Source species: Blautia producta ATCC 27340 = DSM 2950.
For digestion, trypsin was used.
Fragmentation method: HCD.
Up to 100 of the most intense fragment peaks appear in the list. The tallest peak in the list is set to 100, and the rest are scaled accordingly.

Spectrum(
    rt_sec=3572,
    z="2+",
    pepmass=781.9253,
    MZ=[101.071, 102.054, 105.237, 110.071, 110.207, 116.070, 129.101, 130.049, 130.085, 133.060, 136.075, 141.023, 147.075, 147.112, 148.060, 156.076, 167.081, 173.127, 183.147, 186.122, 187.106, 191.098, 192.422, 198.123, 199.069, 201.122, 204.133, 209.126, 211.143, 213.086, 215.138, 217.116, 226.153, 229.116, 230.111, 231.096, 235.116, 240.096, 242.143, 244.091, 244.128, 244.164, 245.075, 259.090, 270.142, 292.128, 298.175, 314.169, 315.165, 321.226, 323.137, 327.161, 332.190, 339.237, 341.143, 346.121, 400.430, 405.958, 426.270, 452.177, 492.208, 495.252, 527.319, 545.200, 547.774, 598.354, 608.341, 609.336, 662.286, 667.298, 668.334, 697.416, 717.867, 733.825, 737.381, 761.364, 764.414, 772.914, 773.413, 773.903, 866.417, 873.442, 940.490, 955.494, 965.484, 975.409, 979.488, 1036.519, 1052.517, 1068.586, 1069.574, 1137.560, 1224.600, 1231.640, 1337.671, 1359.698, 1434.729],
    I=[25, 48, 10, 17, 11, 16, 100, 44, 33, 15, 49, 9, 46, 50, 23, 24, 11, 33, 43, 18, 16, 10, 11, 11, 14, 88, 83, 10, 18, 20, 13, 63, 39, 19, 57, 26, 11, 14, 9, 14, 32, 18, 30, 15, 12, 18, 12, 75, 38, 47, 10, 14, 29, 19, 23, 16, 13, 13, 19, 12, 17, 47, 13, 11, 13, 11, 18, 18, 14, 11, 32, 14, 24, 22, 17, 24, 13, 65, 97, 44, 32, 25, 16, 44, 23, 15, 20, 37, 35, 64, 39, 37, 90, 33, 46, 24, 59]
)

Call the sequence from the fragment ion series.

The precursor is at m/z 781.9253, its charge is 2+, and its neutral mass is 1561.836 Da.

y ions, from the C-terminus, starting at water plus a proton (19.018):
y1 147.112: +128.094 = K
y2 204.133: +57.021 = G
y3 332.190: +128.057 = Q
y4 495.252: +163.062 = Y
y5 608.341: +113.089 = L/I
y6 737.381: +129.040 = E
y7 866.417: +129.036 = E
y8 965.484: +99.067 = V
y9 1036.519: +71.035 = A
y10 1137.560: +101.041 = T
y11 1224.600: +87.040 = S
y12 1337.671: +113.071 = L/I
y13 1434.729: +97.058 = P
Gap from the last y ion to MH+: 128.11 = K

b ions, from the N-terminus, starting at a proton (1.007):
b2 226.153: +225.146 = a gap that fits K + P (order open)
b3 339.237: +113.084 = L/I
b4 426.270: +87.033 = S
b5 527.319: +101.049 = T
b6 598.354: +71.035 = A
b7 697.416: +99.062 = V
b9 955.494: +258.078 = a mass that would fit E + E
b10 1068.586: +113.092 = L/I
b11 1231.640: +163.054 = Y
b12 1359.698: +128.058 = Q
Mass difference, last b ion to MH+ minus H2O: 185.13 = a gap that fits G + K (order open)

The match is the peptide KPLSTAVEEIYQGK. Its calculated mass is 1561.835 Da. Note that the steps do not separate L from I.

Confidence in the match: secure, 99%
Fragment ions: y1 = 147.112, y2 = 204.133, y3 = 332.190, y4 = 495.252, y5 = 608.341, y6 = 737.381, y7 = 866.417, y8 = 965.484, y9 = 1036.519, y10 = 1137.560, y11 = 1224.600, y12 = 1337.671, y13 = 1434.729, y13(2+) = 717.867, b2 = 226.153, b3 = 339.237, b4 = 426.270, b5 = 527.319, b6 = 598.354, b7 = 697.416, b9 = 955.494, b10 = 1068.586, b11 = 1231.640, b12 = 1359.698, y1-H2O = 129.101, y1-NH3 = 130.085, y2-H2O = 186.122, y2-NH3 = 187.106, y3-NH3 = 315.165, b2-NH3 = 209.126, b3-H2O = 321.226, p-H2O(2+) = 772.914, p-NH3(2+) = 773.413, LS-CO internal = 173.127, PL-CO internal = 183.147, LS internal = 201.122, PL internal = 211.143, VE internal = 229.116, EE-CO internal = 231.096, EE internal = 259.090, YQ internal = 292.128, PLS internal = 298.175, Q immonium = 101.071, E immonium = 102.054, Y immonium = 136.075